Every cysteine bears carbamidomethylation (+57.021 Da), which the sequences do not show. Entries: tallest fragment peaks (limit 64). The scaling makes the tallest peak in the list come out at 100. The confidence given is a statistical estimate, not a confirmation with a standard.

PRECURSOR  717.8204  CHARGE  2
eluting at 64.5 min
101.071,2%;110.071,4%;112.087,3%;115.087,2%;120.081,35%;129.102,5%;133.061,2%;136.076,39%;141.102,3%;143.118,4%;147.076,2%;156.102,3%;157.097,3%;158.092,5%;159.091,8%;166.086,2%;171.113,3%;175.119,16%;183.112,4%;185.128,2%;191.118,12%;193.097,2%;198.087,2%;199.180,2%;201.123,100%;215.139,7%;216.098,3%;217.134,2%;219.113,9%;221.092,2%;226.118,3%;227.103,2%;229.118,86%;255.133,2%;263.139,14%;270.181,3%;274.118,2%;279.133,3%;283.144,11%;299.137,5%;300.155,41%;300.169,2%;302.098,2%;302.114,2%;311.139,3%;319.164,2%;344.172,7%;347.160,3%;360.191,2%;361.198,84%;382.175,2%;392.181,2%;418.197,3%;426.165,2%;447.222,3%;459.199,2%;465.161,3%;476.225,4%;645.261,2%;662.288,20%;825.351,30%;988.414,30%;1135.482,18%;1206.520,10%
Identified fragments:
ion	m/z
R-NH3 immonium	112.09
F immonium	120.08
Y immonium	136.08
y1-NH3	158.09
W immonium	159.09
y1	175.12
LA internal	185.13
AF-CO internal	191.12
YG-CO internal	193.10
a2	201.12
AF internal	219.11
YG internal	221.09
b2	229.12
DW-CO internal	274.12
FY-CO internal	283.14
b3	300.16
GED internal	302.10
DW internal	302.11
FY internal	311.14
y2-NH3	344.17
y2	361.20
AFY internal	382.18
b4	447.22
y3-NH3	459.20
YGED internal	465.16
y3	476.23
y5-NH3	645.26
y5	662.29
y6	825.35
y7	988.41
y8	1135.48
y9	1206.52
Candidate: DLAFYYGEDWR, 99%
Mods: none; Formula: C68H87N15O20; Calculated monoisotopic mass: 1433.6252 Da; Precursor error: +0.7 ppm; Matched intensity: 85%; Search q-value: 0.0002; Protein match: heme oxygenase (biliverdin-producing) (Synpcc7942_1858, Q9Z3G6); Precursor neutral mass: 1433.626 Da

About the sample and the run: The sample is from Synechococcus elongatus PCC 7942 = FACHB-805. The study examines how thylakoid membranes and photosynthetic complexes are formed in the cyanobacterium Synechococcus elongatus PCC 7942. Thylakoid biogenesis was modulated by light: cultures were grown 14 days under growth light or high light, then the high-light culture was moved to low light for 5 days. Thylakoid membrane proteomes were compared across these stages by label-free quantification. Isolated thylakoid membranes digested in-solution with trypsin (Rapigest, ammonium bicarbonate), C18 StageTip desalting; nanoLC-MS/MS on a Q Exactive in data-dependent top-10 mode; label-free quantification in Progenesis QI. Recorded for this sample: strain: PCC 7942; material: isolated thylakoid membranes; genotype: wild type; medium: BG11; treatment: growth light (40 µmol photons m-2 s-1); time: 14 days. Proteolytic enzyme: trypsin. The instrument was Q Exactive.